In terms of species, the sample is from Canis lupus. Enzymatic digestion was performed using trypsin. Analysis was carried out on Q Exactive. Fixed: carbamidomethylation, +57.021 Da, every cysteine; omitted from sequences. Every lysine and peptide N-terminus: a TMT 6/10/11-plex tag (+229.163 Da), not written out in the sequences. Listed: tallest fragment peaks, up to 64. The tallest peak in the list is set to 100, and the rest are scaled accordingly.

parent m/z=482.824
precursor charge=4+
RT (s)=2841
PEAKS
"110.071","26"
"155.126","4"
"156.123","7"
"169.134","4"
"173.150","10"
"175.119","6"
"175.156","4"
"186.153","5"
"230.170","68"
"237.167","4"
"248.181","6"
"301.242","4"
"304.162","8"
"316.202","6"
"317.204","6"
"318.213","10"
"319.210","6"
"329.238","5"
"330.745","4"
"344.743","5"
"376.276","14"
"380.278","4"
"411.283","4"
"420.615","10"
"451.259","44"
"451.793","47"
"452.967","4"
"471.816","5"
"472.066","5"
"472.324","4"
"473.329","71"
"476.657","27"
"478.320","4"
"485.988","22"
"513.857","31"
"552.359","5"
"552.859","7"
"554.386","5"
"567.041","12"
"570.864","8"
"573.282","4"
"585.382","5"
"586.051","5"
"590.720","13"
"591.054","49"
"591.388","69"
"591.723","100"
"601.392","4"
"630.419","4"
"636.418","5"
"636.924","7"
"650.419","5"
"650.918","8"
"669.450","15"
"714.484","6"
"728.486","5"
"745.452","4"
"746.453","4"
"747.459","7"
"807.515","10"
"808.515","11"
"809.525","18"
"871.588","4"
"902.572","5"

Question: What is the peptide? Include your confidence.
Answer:
1. TKVDKPVPK | 99%

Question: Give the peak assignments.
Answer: 376.276: y1 +K, 473.329: y2 +P, 237.167: y2 2+, 669.450: y4 +PV, 513.857: y5 2+ +K, 344.743: b2 2+ +TK, 902.572: b4 +VD, 451.793: b4 2+, 630.419: b5 2+ +K, 420.615: b5 3+, 452.967: b6 3+ +P, 728.486: b7 2+ +V, 485.988: b7 3+, 554.386: y3-H2O, 478.320: p-H2O 4+, 230.170: whole tag